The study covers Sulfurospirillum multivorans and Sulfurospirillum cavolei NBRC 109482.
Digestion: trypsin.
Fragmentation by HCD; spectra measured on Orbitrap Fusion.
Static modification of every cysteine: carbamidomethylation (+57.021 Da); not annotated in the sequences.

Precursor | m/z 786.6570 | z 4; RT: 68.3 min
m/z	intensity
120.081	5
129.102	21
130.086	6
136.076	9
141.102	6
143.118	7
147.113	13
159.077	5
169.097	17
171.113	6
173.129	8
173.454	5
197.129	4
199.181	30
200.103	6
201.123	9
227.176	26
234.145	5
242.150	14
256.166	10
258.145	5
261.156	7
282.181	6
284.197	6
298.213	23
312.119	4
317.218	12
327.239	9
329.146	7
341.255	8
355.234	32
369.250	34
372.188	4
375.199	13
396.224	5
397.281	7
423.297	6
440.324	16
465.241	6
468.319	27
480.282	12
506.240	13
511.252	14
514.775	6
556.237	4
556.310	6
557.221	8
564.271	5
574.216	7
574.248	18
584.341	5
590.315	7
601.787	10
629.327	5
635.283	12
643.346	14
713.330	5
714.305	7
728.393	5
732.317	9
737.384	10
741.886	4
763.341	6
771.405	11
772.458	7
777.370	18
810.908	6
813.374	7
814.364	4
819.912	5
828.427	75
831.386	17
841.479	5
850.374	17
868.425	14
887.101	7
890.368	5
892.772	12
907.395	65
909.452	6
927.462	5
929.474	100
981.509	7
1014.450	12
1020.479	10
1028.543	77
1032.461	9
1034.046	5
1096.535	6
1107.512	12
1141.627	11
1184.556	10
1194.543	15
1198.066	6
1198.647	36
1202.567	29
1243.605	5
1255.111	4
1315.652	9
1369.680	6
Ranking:
1. LLAAVPAINDMATIKGEQISSIGSQEMNNK: 99%
Modified residues: none | Calculated mass: 3142.6002 Da | Backbone bonds with an ion: 16 of 29 | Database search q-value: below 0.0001 | Protein match: L-asparagine amidohydrolase (ansA, A0AA86AQI4) | Location: 55-84 | Species: Sulfurospirillum multivorans | Neutral mass: 3142.599 Da
Fragment assignments: y1-H2O 129.102, y1-NH3 130.086, y1 147.113, a2 199.181, b2 227.176, internal-AAV 242.150, internal-LAA 256.166, internal-SIG 258.145, y2 261.156, internal-PAI 282.181, b3 298.213, a4 341.255, internal-LAAV 355.234, b4 369.250, y3 375.199, internal-PAIN 396.224, a5 440.324, b5 468.319, y4 506.240, internal-PAIND 511.252, y5 635.283, y6 763.341, y7 850.374, y8-NH3 890.368, y25+++ 892.772, y8 907.395, y9 1020.479, y10 1107.512, y11 1194.543, y22++ 1198.066